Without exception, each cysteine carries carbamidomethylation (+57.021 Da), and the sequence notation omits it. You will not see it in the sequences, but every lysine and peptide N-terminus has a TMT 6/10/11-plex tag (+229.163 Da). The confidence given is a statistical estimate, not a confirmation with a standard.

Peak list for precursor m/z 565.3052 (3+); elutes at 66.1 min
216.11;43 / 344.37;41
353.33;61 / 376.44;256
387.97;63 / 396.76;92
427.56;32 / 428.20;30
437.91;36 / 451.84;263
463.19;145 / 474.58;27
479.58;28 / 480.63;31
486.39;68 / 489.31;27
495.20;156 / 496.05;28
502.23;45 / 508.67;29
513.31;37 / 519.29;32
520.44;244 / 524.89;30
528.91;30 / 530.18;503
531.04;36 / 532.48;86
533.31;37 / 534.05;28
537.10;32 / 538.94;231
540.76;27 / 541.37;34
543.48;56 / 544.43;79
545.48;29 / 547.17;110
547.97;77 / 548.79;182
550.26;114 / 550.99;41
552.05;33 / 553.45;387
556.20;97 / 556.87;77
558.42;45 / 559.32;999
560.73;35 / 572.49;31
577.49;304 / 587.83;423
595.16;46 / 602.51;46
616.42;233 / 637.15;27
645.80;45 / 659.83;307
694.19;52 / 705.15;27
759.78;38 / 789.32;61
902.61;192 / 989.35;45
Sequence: DELSDISQGGSK (confidence 0.99)
Mods: only the fixed ones
Precursor mass error: +0.1 ppm
Explained intensity: 50%
Source protein: C-Jun-amino-terminal kinase-interacting protein 4 (Spag9, Q58A65)
Organism: Mus musculus
Neutral mass: 1692.894 Da
Residues the ladder does not order: D1-I6
Explained peaks: 353.33 -> y5++, 376.44 -> y1+, 396.76 -> y6++, 451.84 -> b6++, 495.20 -> b7++, 520.44 -> y3+, 559.32 -> b8++ or a3+, 577.49 -> y4+, 587.83 -> b9++, 616.42 -> b10++, 659.83 -> b11++, 902.61 -> b6+

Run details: The biological source of the sample is Mus musculus. The study asks how loss of sacsin, the protein mutated in the inherited cerebellar ataxia ARSACS, causes cellular deficits. Sacsin knockout and wild type human SH-SY5Y cells and mouse primary cortical neurons were profiled by proteome, phosphoproteome, kinome and surfaceome analyses. The single run here is a TMT-multiplexed primary neuron proteome search result that combines both genotypes. The digesting enzyme was trypsin. Precursor fragmentation: CID. Fragment masses are of low resolution, good to about 0.5 m/z.